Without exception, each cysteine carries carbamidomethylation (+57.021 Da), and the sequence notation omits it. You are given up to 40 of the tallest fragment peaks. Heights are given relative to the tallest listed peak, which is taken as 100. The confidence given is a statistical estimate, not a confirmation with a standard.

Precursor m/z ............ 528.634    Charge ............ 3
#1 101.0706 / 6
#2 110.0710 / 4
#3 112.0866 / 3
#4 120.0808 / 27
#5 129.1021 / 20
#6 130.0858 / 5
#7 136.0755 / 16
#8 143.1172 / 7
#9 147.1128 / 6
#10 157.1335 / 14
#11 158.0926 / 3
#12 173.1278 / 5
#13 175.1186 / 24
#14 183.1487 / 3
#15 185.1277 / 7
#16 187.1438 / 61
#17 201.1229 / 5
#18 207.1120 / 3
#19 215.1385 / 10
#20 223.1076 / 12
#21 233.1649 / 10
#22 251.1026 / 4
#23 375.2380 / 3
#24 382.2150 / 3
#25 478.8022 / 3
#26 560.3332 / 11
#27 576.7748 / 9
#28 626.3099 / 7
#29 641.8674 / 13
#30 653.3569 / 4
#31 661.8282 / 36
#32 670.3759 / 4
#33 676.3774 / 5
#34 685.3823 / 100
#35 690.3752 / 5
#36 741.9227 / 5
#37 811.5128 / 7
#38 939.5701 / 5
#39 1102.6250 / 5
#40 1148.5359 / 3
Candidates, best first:
1. TLSYYQARLLSLR (confident, 99%)
Chemical formula: C72H118N20O20
Explained intensity: 63%
Observed mass: 1582.880 Da
Peak assignments: 175.1186 y1; 375.2380 y3; 478.8022 y8++; 560.3332 y9++; 641.8674 y10++; 685.3823 y11++; 741.9227 y12++; 215.1385 b2; 158.0926 y1-NH3; 811.5128 y7-NH3; 939.5701 y8-NH3; 1102.6250 y9-NH3; 676.3774 y11-H2O++; 187.1438 a2; 173.1278 int. LS-CO; 201.1229 int. LS; 223.1076 int. SY-CO; 251.1026 int. SY; 101.0706 Q immonium; 112.0866 R-NH3 immonium; 136.0755 Y immonium

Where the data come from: Experimental condition: run type: standard. The technique used to fragment the peptides was HCD. Source: synthetic peptides.